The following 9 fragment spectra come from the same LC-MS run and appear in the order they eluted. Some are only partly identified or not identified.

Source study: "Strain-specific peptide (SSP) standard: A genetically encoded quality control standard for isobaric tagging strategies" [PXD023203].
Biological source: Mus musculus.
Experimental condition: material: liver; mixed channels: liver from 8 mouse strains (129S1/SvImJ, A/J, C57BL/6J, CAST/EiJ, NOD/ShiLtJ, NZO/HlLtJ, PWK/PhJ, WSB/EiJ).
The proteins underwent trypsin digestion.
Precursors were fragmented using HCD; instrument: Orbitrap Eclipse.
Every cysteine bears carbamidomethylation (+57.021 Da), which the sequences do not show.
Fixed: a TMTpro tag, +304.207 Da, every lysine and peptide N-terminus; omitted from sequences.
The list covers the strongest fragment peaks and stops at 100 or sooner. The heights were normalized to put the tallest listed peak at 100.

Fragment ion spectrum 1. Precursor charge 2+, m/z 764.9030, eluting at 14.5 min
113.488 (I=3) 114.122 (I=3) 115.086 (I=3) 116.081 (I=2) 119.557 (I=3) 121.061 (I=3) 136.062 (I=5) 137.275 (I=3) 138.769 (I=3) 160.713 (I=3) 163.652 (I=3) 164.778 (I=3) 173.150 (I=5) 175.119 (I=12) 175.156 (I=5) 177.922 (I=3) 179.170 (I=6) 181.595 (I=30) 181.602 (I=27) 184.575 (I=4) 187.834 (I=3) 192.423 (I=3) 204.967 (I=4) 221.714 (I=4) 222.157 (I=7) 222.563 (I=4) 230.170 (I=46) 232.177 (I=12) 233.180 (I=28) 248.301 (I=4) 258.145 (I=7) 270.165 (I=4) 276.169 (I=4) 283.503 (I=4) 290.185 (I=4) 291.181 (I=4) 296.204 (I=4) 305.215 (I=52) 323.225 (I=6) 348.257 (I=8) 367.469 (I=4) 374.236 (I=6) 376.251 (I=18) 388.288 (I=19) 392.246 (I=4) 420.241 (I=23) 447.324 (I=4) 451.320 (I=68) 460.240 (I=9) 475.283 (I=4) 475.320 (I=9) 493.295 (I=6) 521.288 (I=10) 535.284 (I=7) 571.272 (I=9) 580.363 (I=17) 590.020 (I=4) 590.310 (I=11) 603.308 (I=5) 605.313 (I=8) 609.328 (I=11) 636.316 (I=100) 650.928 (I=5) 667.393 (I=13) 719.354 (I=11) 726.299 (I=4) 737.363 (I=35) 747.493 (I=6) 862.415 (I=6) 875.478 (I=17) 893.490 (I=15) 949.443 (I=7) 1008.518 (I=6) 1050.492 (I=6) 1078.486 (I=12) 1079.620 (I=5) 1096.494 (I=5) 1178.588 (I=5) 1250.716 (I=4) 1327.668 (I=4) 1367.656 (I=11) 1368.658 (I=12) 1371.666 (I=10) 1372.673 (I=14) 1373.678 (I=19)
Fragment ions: 451.320 = y1 +K; 580.363 = y2 +E; 667.393 = y3 +S; 893.490 = y5 +EP; 1008.518 = y6 +D; 392.246 = b1 +S; 521.288 = b2 +T[Formyl]; 636.316 = b3 +D; 862.415 = b5 +EP; 949.443 = b6 +S; 1078.486 = b7 +E; 875.478 = y5-H2O; 493.295 = a2; 1050.492 = a7; 305.215 = tag ion
Possible peptides:
  ST[Formyl]DEPSEK (confidence 0.60)
  S[Formyl]TDEPSEK (confidence 0.25)
  other (confidence 0.15)
The site of the modification is ambiguous.
Species: Mus musculus | Measured neutral mass: 1527.791 Da

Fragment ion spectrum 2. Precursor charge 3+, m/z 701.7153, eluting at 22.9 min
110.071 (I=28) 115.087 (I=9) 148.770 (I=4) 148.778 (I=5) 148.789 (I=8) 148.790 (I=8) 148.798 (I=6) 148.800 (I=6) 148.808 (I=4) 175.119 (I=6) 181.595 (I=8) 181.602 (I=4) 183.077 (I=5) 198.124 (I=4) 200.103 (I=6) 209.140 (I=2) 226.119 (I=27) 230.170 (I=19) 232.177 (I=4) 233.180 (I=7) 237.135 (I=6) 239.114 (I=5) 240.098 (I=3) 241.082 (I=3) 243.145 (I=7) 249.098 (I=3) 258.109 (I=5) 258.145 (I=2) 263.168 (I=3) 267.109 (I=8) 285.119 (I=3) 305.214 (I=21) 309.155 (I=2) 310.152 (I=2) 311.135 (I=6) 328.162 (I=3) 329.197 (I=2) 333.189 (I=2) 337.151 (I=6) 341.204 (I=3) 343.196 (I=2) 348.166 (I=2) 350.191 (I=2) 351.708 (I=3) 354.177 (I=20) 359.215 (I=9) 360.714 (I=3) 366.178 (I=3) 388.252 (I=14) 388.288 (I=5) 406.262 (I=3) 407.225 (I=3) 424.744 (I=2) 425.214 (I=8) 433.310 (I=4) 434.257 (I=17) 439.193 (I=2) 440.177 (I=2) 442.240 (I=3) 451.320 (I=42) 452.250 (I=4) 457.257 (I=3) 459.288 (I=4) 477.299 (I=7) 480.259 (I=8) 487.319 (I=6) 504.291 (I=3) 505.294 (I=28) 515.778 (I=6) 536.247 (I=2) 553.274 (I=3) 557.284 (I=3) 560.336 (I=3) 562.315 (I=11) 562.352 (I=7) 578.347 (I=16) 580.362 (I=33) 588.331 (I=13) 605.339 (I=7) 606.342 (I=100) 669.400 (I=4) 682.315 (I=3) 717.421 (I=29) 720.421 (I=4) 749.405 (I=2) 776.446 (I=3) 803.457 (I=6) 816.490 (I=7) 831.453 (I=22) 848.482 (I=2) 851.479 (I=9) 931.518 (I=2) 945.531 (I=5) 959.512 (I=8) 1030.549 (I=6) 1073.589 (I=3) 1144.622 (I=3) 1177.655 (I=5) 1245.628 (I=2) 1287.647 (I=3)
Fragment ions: 451.320 = y1 +K; 580.362 = y2 +E; 717.421 = y3 +H; 359.215 = y3++; 816.490 = y4 +V; 945.531 = y5 +E; 1073.589 = y6 +Q; 1144.622 = y7 +A; 749.405 = y10++ +PQQ; 406.262 = b1 +T; 477.299 = b2 +A; 606.342 = b3 +T[Formyl]; 831.453 = b5 +PQ; 959.512 = b6 +Q; 1030.549 = b7 +A; 1287.647 = b9 +QE; 433.310 = y1-H2O; 562.352 = y2-H2O; 459.288 = b2-H2O; 588.331 = b3-H2O; 578.347 = a3; 803.457 = a5; 931.518 = a6; 198.124 = PQ-CO internal; 200.103 = QA internal; 209.140 = VH-CO internal; 226.119 = PQ internal; 237.135 = VH internal; 239.114 = HE-CO internal; 240.098 = QE-H2O internal; 249.098 = HE-H2O internal; 258.109 = QE internal; 267.109 = HE internal; 328.162 = QQA internal; 348.166 = EVH-H2O internal; 354.177 = PQQ internal; 366.178 = EVH internal; 425.214 = PQQA internal; 553.274 = PQQAQ internal; 682.315 = PQQAQE internal; 110.071 = Imm-H; 305.214 = tag ion
Possible peptides:
  TAT[Formyl]PQQAQEVHEK (confidence 0.75)
  T[Formyl]ATPQQAQEVHEK (confidence 0.10)
The site of the modification is ambiguous.
Species: Mus musculus | Measured neutral mass: 2102.124 Da

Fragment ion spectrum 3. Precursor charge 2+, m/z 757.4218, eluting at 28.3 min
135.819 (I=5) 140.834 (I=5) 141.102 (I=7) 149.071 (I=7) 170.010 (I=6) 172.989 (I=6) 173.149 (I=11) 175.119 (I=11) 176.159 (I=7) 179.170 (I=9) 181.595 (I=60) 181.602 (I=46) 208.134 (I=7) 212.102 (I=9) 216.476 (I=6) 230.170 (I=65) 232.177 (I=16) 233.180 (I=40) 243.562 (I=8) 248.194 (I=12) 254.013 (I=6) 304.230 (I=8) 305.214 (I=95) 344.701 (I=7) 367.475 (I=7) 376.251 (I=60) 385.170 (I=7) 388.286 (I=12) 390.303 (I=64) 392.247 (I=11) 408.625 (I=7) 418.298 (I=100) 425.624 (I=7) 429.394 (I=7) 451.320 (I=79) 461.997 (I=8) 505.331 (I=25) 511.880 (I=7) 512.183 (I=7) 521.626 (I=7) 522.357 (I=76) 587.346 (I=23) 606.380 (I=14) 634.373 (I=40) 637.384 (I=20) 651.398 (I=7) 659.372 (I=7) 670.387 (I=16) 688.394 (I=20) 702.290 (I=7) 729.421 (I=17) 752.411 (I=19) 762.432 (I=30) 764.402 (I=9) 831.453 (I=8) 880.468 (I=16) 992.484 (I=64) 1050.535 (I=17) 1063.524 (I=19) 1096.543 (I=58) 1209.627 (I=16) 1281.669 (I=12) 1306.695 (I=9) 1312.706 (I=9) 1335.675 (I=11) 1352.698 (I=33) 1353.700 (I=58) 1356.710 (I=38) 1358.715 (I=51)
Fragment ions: 451.320 = y1 +K; 522.357 = y2 +A; 637.384 = y3 +D; 752.411 = y4 +S[Formyl]; 880.468 = y5 +Q; 1096.543 = y7 +SE; 418.298 = b1 +I; 505.331 = b2 +S; 634.373 = b3 +E; 762.432 = b4 +Q; 992.484 = b6 +S[Formyl]D; 1063.524 = b7 +A; 390.303 = a1; 606.380 = a3; 305.214 = tag ion
Possible peptides:
  ISEQS[Formyl]DAK (confidence 0.90)
Species: Mus musculus | Measured neutral mass: 1512.829 Da

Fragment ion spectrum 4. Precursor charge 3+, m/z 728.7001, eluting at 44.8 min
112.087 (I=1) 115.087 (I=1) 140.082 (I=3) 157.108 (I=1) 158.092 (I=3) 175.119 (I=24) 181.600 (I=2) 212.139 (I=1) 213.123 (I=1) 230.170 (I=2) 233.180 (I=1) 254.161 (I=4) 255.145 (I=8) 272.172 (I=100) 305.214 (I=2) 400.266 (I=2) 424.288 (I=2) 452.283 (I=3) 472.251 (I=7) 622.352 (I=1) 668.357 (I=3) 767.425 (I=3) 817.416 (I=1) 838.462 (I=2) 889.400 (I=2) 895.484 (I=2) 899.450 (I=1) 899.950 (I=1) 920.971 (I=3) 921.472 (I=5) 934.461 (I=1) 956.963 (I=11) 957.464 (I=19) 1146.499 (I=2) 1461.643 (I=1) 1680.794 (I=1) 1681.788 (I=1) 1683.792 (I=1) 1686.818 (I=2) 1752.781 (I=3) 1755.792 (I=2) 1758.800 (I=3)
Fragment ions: 175.119 = y1 +R; 272.172 = y2 +P; 452.283 = b1 +F; 668.357 = b3 +S[Formyl]T; 767.425 = b4 +V; 838.462 = b5 +A; 895.484 = b6 +G; 899.450 = b15++; 956.963 = b16++ +D; 157.108 = y1-H2O; 158.092 = y1-NH3; 254.161 = y2-H2O; 255.145 = y2-NH3; 424.288 = a1; 472.251 = DTVR internal; 112.087 = Imm-R-NH3; 305.214 = tag ion; 899.950 = b15++ M+1; 957.464 = b16++ M+1
Possible peptides:
  FS[Formyl]TVAGESGSADTVRDPR (confidence 0.20)
  FST[Formyl]VAGESGSADTVRDPR (confidence 0.15)
  other (confidence 0.65)
The site of the modification is ambiguous.
Measured neutral mass: 2183.078 Da

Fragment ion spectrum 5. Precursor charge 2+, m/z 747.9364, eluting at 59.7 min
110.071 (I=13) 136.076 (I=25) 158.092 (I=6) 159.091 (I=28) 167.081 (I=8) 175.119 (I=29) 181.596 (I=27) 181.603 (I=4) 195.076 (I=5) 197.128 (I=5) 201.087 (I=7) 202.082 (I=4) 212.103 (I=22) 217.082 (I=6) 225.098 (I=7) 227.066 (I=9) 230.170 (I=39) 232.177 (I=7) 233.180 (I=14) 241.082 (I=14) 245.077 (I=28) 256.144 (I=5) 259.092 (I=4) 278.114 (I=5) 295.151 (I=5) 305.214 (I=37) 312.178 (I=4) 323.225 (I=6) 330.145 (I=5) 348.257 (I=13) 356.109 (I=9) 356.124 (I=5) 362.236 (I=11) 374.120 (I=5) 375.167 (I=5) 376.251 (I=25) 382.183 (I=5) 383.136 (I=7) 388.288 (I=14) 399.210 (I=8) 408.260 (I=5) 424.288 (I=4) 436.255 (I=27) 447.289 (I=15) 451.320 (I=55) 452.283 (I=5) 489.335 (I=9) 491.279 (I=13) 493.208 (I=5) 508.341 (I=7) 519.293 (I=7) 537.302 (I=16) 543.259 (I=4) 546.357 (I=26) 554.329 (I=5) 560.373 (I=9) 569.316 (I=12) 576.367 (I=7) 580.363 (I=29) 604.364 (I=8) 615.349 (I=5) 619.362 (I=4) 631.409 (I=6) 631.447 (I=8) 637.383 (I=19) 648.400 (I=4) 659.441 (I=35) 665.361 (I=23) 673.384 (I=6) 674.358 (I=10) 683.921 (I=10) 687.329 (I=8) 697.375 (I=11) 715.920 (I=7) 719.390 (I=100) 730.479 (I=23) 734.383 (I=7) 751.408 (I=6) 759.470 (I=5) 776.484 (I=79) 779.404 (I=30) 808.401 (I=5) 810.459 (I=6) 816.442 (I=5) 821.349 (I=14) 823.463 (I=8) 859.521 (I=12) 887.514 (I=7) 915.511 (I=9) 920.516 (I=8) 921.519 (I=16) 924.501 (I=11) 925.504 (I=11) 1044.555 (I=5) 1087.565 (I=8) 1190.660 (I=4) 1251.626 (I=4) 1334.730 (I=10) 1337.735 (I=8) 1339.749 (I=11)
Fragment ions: 451.320 = y1 +K; 580.363 = y2 +E; 776.484 = y4 +PV; 362.236 = b1 +G; 491.279 = b2 +T[Formyl]; 604.364 = b3 +L; 719.390 = b4 +D; 816.442 = b5 +P; 915.511 = b6 +V; 1044.555 = b7 +E; 576.367 = a3; 887.514 = a6; 305.214 = tag ion
Possible peptides:
  GT[Formyl]LDPVEK (confidence 0.90)
Species: Mus musculus | Measured neutral mass: 1493.858 Da

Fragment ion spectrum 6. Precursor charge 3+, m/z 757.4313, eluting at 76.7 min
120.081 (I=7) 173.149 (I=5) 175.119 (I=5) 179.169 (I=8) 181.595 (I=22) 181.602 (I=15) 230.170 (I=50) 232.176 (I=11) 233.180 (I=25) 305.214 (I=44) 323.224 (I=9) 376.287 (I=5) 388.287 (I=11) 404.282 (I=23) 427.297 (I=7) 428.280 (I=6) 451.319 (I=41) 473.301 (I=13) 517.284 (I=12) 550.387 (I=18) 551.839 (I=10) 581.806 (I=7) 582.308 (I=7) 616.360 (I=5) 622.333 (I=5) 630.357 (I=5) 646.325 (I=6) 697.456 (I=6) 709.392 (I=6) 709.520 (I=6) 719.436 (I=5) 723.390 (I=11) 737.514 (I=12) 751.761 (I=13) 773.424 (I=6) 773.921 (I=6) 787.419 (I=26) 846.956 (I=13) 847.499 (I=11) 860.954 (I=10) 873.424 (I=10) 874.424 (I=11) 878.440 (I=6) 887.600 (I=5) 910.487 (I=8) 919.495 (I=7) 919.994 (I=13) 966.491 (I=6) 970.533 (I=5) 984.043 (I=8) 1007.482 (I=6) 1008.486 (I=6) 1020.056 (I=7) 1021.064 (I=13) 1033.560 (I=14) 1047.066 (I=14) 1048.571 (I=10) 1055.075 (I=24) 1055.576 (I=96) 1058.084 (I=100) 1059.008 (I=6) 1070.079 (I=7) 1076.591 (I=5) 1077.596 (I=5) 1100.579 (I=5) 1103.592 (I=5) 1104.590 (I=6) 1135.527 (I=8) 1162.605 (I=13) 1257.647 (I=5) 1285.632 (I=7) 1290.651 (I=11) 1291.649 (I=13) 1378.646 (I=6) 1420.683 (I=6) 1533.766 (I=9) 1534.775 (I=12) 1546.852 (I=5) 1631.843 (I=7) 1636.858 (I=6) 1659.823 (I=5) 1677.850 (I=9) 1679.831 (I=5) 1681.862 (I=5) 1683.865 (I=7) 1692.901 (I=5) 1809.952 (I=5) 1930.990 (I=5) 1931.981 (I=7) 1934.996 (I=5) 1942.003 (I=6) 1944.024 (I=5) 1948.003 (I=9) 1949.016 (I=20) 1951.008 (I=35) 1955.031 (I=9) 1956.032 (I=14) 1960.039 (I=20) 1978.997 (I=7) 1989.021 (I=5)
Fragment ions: 451.319 = y1 +K; 550.387 = y2 +V; 697.456 = y3 +F; 1033.560 = y6 +GE[Cation:Na]Q; 517.284 = y6++; 1162.605 = y7 +E; 581.806 = y7++; 1291.649 = y8 +E; 646.325 = y8++; 1420.683 = y9 +E; 1533.766 = y10 +L; 737.514 = b1 +K; 723.390 = b7++; 787.419 = b8++ +Q; 860.954 = b9++ +F; 910.487 = b10++ +V; 709.520 = a1; 751.761 = precursor-NH3+++; 120.081 = Imm-F; 305.214 = tag ion; 582.308 = y7++ M+1; 1534.775 = y10 M+1
Possible peptides:
  KLEEEGEQFVK and a sodium ion in place of a proton (+21.982 Da), position not fixed by the fragments (confidence 0.90)
Species: Mus musculus | Measured neutral mass: 2269.272 Da

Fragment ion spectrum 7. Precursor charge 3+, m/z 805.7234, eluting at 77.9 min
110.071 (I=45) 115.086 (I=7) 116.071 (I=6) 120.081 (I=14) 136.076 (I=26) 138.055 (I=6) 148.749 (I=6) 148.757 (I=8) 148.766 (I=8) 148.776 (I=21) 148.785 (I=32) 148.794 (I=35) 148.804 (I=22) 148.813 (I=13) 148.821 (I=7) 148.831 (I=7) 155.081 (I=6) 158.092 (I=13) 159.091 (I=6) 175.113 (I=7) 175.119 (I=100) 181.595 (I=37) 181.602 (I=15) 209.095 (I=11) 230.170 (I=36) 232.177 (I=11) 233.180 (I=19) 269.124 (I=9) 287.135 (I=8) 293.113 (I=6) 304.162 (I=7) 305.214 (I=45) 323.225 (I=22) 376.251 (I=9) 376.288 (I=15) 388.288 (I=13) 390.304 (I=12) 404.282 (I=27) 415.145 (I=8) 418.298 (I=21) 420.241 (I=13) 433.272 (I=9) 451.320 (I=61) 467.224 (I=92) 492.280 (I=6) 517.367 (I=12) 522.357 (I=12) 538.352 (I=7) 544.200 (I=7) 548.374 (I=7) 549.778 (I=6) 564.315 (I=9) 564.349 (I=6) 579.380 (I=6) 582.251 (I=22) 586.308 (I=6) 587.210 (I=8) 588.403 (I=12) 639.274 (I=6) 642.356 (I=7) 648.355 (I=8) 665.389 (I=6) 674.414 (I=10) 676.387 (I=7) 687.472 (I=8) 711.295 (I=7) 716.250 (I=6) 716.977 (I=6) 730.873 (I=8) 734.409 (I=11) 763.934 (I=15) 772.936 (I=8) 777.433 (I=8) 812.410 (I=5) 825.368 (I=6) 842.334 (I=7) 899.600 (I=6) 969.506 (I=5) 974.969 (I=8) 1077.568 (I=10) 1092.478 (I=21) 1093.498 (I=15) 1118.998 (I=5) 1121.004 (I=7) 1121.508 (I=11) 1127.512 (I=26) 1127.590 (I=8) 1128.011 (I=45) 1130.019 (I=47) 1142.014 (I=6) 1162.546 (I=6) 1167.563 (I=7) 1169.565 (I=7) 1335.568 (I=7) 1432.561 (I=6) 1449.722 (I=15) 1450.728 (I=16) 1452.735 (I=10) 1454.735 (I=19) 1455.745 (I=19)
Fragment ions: 175.119 = y1 +R; 304.162 = y2 +E; 467.224 = y3 +Y; 582.251 = y4 +D; 711.295 = y5 +E; 842.334 = y6 +M; 1092.478 = y8 +HL; 1335.568 = y10 +NE; 404.282 = b1 +V; 517.367 = b2 +L; 588.403 = b3 +A; 687.472 = b4 +V; 730.873 = b10++; 974.969 = b14++; 158.092 = y1-NH3; 287.135 = y2-NH3; 376.288 = a1; 110.071 = Imm-H; 136.076 = Imm-Y; 305.214 = tag ion
Possible peptides:
  VLAVNQENEHLMEDYER and a sodium ion in place of a proton (+21.982 Da), position not fixed by the fragments (confidence 0.90)
Species: Mus musculus | Measured neutral mass: 2414.148 Da

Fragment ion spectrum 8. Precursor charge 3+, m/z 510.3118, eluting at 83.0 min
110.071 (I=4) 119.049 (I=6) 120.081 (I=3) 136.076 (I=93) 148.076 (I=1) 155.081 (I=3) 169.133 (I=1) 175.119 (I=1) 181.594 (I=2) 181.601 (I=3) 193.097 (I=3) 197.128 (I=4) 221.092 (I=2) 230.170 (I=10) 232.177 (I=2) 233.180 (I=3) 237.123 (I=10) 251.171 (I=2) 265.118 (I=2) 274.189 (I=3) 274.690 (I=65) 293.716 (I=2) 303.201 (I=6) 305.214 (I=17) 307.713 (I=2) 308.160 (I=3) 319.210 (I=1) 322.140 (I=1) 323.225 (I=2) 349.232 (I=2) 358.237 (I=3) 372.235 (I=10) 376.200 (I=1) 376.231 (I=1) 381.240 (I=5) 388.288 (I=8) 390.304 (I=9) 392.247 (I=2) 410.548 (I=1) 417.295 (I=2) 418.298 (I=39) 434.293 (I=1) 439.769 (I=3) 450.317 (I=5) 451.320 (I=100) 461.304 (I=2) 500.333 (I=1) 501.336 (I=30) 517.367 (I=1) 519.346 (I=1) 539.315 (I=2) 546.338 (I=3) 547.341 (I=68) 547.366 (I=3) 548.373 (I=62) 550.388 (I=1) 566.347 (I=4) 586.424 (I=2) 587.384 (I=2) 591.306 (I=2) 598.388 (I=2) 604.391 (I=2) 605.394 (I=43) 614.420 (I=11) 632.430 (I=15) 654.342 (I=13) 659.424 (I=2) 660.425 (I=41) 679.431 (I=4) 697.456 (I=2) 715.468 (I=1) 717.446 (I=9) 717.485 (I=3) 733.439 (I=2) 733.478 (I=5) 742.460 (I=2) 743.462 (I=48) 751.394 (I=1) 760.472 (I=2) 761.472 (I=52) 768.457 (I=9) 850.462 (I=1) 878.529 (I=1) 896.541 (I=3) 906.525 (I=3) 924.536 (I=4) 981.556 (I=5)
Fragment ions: 451.320 = y1 +K; 548.373 = y2 +P; 274.690 = y2++; 605.394 = y3 +G; 303.201 = y3++; 768.457 = y4 +Y; 418.298 = b1 +L; 519.346 = b2 +T; 632.430 = b3 +I; 761.472 = b4 +T[Formyl]; 924.536 = b5 +Y; 981.556 = b6 +G; 434.293 = y1-NH3; 587.384 = y3-H2O; 501.336 = b2-H2O; 614.420 = b3-H2O; 743.462 = b4-H2O; 906.525 = b5-H2O; 390.304 = a1; 733.478 = a4; 896.541 = a5; 155.081 = GP internal; 193.097 = YG-CO internal; 221.092 = YG internal; 136.076 = Imm-Y; 305.214 = tag ion
Possible peptides:
  LTIT[Formyl]YGPK (confidence 0.85)
  other (confidence 0.15)
Species: Mus musculus | Measured neutral mass: 1527.914 Da

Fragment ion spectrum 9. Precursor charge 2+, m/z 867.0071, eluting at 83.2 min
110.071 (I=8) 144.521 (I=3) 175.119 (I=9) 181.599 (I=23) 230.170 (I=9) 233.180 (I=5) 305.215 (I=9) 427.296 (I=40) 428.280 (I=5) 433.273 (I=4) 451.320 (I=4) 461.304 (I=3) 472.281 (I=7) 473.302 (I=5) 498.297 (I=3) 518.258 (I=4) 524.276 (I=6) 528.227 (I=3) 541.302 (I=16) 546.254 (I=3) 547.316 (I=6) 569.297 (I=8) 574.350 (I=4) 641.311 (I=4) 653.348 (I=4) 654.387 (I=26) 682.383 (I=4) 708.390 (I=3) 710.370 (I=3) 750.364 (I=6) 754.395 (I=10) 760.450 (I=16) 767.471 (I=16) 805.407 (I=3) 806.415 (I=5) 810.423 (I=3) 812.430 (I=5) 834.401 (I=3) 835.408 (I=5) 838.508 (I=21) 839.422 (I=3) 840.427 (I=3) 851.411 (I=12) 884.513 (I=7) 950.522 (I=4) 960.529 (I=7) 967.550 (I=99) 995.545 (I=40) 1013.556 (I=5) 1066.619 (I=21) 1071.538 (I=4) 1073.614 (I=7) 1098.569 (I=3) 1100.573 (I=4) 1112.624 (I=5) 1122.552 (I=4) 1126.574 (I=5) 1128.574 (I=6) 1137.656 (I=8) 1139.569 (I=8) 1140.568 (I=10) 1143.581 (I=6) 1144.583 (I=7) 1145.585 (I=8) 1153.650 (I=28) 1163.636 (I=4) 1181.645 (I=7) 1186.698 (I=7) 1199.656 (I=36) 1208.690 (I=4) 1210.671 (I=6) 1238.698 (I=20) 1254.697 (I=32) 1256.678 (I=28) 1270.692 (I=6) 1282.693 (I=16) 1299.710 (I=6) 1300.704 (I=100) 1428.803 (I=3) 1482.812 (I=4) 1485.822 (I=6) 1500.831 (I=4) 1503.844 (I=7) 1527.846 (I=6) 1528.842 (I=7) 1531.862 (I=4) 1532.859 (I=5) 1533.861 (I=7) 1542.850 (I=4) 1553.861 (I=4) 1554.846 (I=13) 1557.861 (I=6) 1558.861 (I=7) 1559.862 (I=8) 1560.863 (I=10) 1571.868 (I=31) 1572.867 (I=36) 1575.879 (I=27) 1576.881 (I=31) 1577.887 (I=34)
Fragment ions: 451.320 = y1 +K; 960.529 = y6; 1073.614 = y7 +I; 1186.698 = y8 +L; 433.273 = b1 +Q; 547.316 = b2 +N; 995.545 = b6; 1181.645 = b8 +VS; 1282.693 = b9 +T; 1163.636 = b8-H2O; 967.550 = a6; 1153.650 = a8; 1254.697 = a9; 305.215 = tag ion
Possible peptides:
  QNLIAEVSTK and a sodium ion in place of a proton (+21.982 Da), position not fixed by the fragments (confidence 0.40)
  other (confidence 0.60)
Measured neutral mass: 1732.000 Da